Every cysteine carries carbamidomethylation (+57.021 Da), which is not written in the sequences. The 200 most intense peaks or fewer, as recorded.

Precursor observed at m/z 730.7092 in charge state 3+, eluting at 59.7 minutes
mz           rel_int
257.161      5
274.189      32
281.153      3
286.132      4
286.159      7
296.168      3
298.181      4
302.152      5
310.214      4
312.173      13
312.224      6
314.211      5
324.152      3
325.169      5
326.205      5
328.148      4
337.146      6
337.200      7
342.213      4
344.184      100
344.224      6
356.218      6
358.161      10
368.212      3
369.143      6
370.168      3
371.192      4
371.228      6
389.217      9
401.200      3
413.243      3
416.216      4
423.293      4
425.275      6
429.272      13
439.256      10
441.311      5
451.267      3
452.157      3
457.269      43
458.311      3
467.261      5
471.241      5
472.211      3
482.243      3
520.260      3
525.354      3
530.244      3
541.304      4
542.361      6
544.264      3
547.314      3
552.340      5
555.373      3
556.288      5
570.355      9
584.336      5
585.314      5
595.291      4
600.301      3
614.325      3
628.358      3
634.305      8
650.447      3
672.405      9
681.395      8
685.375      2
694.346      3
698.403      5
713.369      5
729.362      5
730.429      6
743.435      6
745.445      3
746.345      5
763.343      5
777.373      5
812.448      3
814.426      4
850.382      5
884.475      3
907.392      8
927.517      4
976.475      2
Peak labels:
257.161  y2-NH3
274.189  y2
344.184  b3
356.218  int(LEI)
358.161  int(LED)
389.217  y3
429.272  a4
439.256  b4-H2O
457.269  b4
520.260  y4
542.361  a5
552.340  b5-H2O
570.355  b5
634.305  y5
681.395  b6-H2O
763.343  y6
814.426  b7
850.382  y7
907.392  y8
927.517  b8
Best candidate: TLEILEDLVEKGSENMDVR (prob. 99%)
Modified residues: none | Chemical formula: C92H156N24O35S | Calculated monoisotopic mass: 2189.0886 Da | Share of listed intensity explained: 51% | Precursor neutral mass: 2189.106 Da | Order not shown by the fragments: T1-E3, E6-D7, V9-K11, V18-R19

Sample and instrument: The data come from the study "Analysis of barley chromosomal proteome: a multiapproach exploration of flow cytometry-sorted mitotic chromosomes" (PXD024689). Sample: Hordeum vulgare. The proteins were cleaved with trypsin. MS used: maXis.